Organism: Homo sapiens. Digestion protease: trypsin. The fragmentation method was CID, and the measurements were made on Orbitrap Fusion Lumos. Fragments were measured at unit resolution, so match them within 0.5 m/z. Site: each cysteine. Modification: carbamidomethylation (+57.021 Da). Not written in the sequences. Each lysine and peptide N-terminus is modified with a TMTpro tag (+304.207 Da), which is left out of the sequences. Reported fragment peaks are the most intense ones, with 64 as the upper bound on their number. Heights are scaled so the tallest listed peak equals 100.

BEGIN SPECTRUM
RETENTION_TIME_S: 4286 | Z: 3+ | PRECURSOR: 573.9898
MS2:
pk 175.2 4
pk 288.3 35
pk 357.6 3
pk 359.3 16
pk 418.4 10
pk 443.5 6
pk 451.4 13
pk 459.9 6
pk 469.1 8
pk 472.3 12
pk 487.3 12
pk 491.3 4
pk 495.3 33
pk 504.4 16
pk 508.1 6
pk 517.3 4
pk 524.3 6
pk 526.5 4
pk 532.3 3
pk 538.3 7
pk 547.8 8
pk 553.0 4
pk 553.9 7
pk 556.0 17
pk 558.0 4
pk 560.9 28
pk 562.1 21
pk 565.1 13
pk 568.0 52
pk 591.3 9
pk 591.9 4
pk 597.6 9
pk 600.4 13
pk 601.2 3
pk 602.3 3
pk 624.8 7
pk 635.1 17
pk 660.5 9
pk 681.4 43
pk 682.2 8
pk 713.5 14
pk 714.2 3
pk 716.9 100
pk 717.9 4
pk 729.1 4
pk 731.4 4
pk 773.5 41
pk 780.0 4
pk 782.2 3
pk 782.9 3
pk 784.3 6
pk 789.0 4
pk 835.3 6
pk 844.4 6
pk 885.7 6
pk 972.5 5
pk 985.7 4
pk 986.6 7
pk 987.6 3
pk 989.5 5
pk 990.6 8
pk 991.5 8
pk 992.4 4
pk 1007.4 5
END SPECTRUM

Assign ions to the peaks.
175.2 y1 | 288.3 y2 | 359.3 y3 | 472.3 y4 | 600.4 y5 | 713.5 y6 | 885.7 y8 | 443.5 y8++ | 835.3 b5 | 418.4 b5++ | 504.4 b7++ | 560.9 b8++ | 624.8 b9++ | 681.4 b10++ | 716.9 b11++ | 773.5 b12++ | 517.3 b2-NH3 | 495.3 b7-H2O++ | 568.0 p-H2O+++ | 601.2 y5 isotope

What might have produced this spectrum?
1. TQDGETALQLAIR, 0.99

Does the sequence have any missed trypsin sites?
Count: 0.